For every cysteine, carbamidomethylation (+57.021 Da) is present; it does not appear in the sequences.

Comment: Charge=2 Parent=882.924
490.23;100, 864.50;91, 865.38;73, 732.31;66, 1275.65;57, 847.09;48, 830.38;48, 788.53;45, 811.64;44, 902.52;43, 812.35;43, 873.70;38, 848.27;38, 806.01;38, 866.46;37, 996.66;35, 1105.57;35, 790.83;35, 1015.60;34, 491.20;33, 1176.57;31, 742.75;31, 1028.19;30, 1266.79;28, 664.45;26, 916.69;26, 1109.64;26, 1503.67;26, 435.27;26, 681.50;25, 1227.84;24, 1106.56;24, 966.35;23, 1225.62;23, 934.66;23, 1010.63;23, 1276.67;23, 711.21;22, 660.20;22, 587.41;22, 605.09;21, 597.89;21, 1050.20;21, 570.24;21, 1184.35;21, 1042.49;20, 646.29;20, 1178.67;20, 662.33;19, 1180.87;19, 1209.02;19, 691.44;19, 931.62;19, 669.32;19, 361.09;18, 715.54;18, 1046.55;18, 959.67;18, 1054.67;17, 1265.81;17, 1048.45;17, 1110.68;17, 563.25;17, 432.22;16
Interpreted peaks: 490.23 [y4], 491.20 [y4 13C], 570.24 [b5-NH3], 587.41 [b5], 732.31 [b6-H2O], 788.53 [y7], 812.35 [y14 2+], 873.70 [p-H2O 2+], 902.52 [y8], 1015.60 [y9], 1105.57 [b9], 1106.56 [b9 13C], 1176.57 [b10], 1178.67 [y10], 1265.81 [y11], 1275.65 [b11], 1276.67 [b11 13C], 1503.67 [b13]
Top hit: [Formyl]-NDLESYLNQAVEVSR, fair, 80%; else something else, speculative, 20%
Observed mass: 1763.833 Da

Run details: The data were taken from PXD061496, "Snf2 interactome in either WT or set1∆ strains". The sample comes from Saccharomyces cerevisiae. Conditions of this sample: material: Snf2-GFP affinity purification; extract: GFP nanobody pull-down, in-gel trypsin digest. Cleaved with trypsin. Spectrometer: Orbitrap Fusion. The fragment scans are low resolution (about ±0.5 m/z).